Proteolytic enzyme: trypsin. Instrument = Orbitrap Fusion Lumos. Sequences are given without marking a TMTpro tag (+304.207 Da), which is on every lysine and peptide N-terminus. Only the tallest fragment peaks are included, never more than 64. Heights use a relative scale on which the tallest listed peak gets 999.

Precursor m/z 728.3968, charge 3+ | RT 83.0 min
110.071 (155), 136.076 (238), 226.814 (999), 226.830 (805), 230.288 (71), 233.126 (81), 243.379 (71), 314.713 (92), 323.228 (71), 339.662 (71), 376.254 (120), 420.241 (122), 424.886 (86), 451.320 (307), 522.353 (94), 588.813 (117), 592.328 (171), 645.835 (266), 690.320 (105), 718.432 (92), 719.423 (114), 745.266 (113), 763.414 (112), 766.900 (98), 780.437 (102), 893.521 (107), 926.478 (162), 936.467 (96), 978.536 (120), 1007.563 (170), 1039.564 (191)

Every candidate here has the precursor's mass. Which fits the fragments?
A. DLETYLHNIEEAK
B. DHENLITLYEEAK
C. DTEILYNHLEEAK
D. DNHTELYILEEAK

A - DLETYLHNIEEAK.

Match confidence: 99%
Annotated peaks: y1 451.320 | y2 522.353 | y4 780.437 | y5 893.521 | y6 1007.563 | b1 420.241 | b4 763.414 | b5 926.478 | b6 1039.564 | b7²⁺ 588.813 | b8²⁺ 645.835 | b10²⁺ 766.900 | H immonium 110.071 | Y immonium 136.076